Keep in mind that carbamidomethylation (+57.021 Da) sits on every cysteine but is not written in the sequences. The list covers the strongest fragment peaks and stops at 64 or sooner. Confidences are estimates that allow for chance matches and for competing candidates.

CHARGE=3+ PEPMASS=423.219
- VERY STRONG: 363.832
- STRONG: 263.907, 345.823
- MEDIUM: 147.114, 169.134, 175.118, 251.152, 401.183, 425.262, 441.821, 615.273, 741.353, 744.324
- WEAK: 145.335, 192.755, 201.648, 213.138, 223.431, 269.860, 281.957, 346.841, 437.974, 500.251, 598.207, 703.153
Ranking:
1) REDVDEVLHR 0.99
Modifications: none | Molecular formula: C52H86N18O19 | Theoretical neutral mass: 1266.6317 Da | Explained intensity: 25% | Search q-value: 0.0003 | Stretches of unproven order: R1-D3, L8-H9
What each peak is: 175.118 y1 | 425.262 y3 | 213.138 y3²⁺ | 401.183 b3 | 500.251 b4 | 615.273 b5 | 744.324 b6

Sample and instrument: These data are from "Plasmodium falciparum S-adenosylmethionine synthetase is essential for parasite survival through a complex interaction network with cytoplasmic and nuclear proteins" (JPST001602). The sample: organism: Plasmodium falciparum; strain: NF54; extract: streptavidin pull-down of biotinylated proteins; method: nanoLC-MS/MS Orbitrap Exploris 480 DDA positive mode. The peptides result from digestion with trypsin. Fragmentation technique: HCD.